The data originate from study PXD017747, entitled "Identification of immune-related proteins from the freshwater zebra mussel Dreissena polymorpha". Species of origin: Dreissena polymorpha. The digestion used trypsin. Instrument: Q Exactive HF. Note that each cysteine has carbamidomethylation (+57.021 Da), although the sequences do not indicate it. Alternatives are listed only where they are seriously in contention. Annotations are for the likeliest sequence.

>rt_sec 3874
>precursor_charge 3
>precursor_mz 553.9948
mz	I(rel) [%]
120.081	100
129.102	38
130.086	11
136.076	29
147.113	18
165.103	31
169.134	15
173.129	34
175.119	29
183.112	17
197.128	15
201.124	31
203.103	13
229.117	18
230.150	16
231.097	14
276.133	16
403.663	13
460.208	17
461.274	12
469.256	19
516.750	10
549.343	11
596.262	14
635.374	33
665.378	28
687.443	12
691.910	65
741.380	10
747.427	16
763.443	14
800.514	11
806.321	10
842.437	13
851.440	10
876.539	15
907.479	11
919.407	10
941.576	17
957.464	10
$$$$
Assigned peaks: 129.102 is y1-H2O | 130.086 is y1-NH3 | 136.076 is immonium Y | 147.113 is y1 | 461.274 is y4 | 687.443 is y6 | 800.514 is y7 | 842.437 is b7-H2O
Sequences that fit:
  YK(carb)LSEPVLLLGKEK	0.20
  (carb)-YKLSEPVLLLGKEK	0.20
The peaks do not settle the modification site.